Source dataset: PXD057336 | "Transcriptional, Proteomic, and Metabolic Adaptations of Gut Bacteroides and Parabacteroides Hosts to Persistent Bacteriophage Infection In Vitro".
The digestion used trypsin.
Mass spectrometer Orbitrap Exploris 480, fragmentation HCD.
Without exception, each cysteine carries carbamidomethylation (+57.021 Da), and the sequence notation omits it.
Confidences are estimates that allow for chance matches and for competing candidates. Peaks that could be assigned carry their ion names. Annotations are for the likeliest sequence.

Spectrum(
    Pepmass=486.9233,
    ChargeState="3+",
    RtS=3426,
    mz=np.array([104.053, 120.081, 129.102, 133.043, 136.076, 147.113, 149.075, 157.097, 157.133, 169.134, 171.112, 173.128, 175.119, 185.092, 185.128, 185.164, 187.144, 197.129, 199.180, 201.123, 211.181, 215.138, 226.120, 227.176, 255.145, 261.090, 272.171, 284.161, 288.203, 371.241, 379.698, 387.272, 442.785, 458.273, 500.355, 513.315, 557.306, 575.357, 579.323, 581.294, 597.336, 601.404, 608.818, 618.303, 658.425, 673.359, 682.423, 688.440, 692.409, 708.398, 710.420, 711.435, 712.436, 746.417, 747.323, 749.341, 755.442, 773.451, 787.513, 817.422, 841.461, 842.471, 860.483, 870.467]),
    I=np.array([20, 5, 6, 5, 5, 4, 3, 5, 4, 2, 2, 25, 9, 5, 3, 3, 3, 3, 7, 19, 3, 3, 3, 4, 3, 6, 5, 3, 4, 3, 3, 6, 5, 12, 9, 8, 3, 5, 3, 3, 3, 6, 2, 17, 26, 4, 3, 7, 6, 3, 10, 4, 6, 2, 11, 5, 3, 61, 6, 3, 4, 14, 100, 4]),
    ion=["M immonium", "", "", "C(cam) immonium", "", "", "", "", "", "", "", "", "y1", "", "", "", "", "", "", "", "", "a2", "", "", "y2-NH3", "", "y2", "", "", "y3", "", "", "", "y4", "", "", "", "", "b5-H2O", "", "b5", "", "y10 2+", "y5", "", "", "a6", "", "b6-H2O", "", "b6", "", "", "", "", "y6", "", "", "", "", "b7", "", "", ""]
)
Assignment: EIRPTLMCSVPR
Posterior probability: 99%
Calculated monoisotopic mass: 1457.7483 Da; Explained intensity: 21%; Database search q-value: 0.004
Probable co-eluting peptide: ISDGTLVLR [z=2] - b2 at 201.12 | y2 at 288.20 | y3 at 387.27 | y4 at 500.36 | y5 at 601.40 | y6 at 658.43 | y7 at 773.45 | y8 at 860.48